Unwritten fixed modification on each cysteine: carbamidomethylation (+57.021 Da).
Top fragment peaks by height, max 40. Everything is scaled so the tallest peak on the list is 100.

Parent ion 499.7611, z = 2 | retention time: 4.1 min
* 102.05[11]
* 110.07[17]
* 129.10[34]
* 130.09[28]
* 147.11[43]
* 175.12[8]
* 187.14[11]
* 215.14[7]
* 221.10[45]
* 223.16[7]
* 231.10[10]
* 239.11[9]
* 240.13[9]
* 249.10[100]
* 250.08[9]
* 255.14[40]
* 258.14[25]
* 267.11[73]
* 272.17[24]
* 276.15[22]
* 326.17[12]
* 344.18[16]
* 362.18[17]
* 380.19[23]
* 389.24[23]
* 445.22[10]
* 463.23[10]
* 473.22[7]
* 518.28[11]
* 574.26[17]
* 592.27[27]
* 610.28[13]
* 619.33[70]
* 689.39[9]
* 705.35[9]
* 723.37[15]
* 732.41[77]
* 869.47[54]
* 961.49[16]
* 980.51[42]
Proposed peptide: HETLELEK 80% or HELTELEK 20%
The order of two neighbouring residues is in doubt.
Ion assignments, taking the likeliest candidate: imm. E 102.05, imm. H 110.07, y1-H2O 129.10, y1-NH3 130.09, y1 147.11, internal TL-CO 187.14, internal TL 215.14, internal ET 231.10, a2 239.11, b2-H2O 249.10, y2-H2O 258.14, b2 267.11, y2 276.15, internal ETL-H2O 326.17, internal ETL 344.18, b6++ 362.18, y3 389.24, b4-H2O 463.23, internal ETLE 473.22, y4 518.28, b5-H2O 592.27, b5 610.28, b6-H2O 705.35, b6 723.37, y6 732.41

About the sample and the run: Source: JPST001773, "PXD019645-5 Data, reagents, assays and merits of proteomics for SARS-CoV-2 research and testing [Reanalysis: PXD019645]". Digestion was done with trypsin. Instrument: Orbitrap Fusion Lumos.